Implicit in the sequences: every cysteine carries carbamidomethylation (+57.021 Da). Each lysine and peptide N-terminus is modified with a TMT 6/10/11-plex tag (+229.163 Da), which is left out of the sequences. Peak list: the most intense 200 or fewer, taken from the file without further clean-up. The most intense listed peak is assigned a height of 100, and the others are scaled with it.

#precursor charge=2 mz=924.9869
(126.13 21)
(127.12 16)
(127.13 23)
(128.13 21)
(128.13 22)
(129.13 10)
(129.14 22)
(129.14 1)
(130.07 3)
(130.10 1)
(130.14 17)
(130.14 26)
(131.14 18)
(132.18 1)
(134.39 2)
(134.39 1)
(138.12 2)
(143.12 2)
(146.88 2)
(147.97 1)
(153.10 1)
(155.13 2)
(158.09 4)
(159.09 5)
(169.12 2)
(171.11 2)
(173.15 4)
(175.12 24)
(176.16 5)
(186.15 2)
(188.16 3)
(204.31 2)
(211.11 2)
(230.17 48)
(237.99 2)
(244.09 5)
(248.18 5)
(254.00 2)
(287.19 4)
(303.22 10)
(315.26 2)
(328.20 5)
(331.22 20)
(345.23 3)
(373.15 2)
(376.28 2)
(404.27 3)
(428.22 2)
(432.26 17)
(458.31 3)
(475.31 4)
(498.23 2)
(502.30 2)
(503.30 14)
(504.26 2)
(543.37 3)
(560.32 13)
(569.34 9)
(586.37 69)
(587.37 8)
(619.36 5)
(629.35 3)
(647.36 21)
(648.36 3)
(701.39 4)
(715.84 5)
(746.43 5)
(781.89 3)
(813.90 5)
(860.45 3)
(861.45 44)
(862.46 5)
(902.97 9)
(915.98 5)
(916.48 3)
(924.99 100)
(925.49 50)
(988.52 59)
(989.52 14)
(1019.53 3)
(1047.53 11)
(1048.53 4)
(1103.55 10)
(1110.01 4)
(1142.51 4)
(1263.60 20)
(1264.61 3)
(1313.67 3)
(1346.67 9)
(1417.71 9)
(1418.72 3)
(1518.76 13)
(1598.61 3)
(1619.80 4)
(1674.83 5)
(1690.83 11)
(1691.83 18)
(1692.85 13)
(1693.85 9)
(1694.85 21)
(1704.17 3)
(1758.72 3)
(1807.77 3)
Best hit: TTAGSVDWTDQLGLR - very strong, 99%
Modifications: only the fixed ones; Chemical formula: C77[13C]4H130N21[15N]O27; Calculated monoisotopic mass: 1847.9580 Da; Explained intensity: 81%
Peak assignments: 126.13 -> reporter ion, 127.12 -> reporter ion, 127.13 -> reporter ion, 128.13 -> reporter ion, 128.13 -> reporter ion, 129.13 -> reporter ion, 129.14 -> reporter ion, 129.14 -> reporter ion, 130.14 -> reporter ion, 130.14 -> reporter ion, 131.14 -> reporter ion, 143.12 -> internal-LG-CO, 158.09 -> y1-NH3, 159.09 -> immonium W, 171.11 -> internal-LG, 175.12 -> y1, 230.17 -> whole tag, 244.09 -> internal-DQ, 303.22 -> a1, 328.20 -> y3-NH3, 331.22 -> b1, 345.23 -> y3, 404.27 -> a2, 432.26 -> b2, 458.31 -> y4, 475.31 -> a3, 503.30 -> b3, 560.32 -> b4, 569.34 -> y5-NH3, 586.37 -> y5, 587.37 -> y5 13C, 619.36 -> a5, 629.35 -> b5-H2O, 647.36 -> b5, 648.36 -> b5 13C, 701.39 -> y6, 746.43 -> b6, 861.45 -> b7, 862.46 -> b7 13C, 915.98 -> precursor-H2O 2+, 916.48 -> precursor-H2O 2+ 13C, 924.99 -> precursor 2+, 925.49 -> precursor 2+ 13C, 988.52 -> y8, 989.52 -> y8 13C, 1019.53 -> a8, 1047.53 -> b8, 1048.53 -> b8 13C, 1103.55 -> y9, 1263.60 -> b10, 1264.61 -> b10 13C, 1346.67 -> y12, 1417.71 -> y13, 1418.72 -> y13 13C, 1518.76 -> y14

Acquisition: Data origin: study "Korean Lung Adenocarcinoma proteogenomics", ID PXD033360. This sample is of Homo sapiens origin. Sample conditions: material: lung tissue; clinical group: never-smoker lung adenocarcinoma without EGFR or ALK alteration; extract: tryptic peptides, high-pH reversed-phase fraction, global proteome; fraction: 12. Peptides were produced with trypsin as the protease. The peptide ions were fragmented by HCD; the mass spectrometer was Q Exactive.